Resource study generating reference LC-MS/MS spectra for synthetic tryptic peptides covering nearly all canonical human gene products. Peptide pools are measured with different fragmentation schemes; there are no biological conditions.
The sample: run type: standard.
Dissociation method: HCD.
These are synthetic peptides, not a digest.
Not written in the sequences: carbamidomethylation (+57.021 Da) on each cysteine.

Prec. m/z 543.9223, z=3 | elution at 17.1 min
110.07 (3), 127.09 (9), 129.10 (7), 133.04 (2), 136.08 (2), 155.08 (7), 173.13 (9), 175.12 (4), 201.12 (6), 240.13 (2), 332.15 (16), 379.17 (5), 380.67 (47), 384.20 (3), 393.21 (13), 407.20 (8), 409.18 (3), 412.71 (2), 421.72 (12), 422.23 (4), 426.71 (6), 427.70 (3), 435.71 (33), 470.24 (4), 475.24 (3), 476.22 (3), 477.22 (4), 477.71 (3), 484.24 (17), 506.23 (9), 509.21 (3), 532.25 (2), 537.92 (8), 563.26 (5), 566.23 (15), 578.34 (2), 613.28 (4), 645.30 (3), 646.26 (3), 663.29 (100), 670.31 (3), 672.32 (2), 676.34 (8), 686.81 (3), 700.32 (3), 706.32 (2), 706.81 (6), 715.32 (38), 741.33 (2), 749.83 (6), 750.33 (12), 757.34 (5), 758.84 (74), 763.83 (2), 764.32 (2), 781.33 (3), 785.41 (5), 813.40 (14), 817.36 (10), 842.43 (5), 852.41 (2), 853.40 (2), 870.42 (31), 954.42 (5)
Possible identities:
1) LSGFRDHGPPGSSCR | 99%
Mods: only the fixed ones | Formula: C67H104N24O22S | Precursor mass error: -1.7 ppm | Cleavages seen: 11 of 14 | Precursor neutral mass: 1628.745 Da | Order not fixed by the main ion series: R5-D6, S12-C14
Ions assigned: 663.29 = y6 | 758.84 = y14^2 | 380.67 = y7^2 | 715.32 = y13^2 | 435.71 = b8^2 | 870.42 = b8 | 484.24 = b9^2 | 332.15 = y6^2 | 566.23 = y5 | 813.40 = b7 | 750.33 = y14-17^2 | 817.36 = y8 | 173.13 = a2 | 127.09 = GP-28 internal | 506.23 = y14^3 | 407.20 = b7^2 | 537.92 = prec-18^3 | 676.34 = b6 | 155.08 = GP internal | 749.83 = y14-18^2 | 201.12 = b2 | 426.71 = b8-18^2 | 706.81 = y13-17^2 | 785.41 = a7 | 954.42 = y9 | 842.43 = a8 | 175.12 = y1 | 477.22 = y13^3 | 613.28 = y11^2 | 110.07 = Imm-H | 475.24 = b9-18^2 | 509.21 = y4 | 646.26 = y6-17 | 477.71 = y9^2 | 409.18 = y8^2 | 686.81 = y12^2 | 476.22 = GFRD internal | 240.13 = b3-18 | 706.32 = y13-18^2 | 852.41 = b8-18 | 133.04 = Imm-C(cam) | 853.40 = b8-17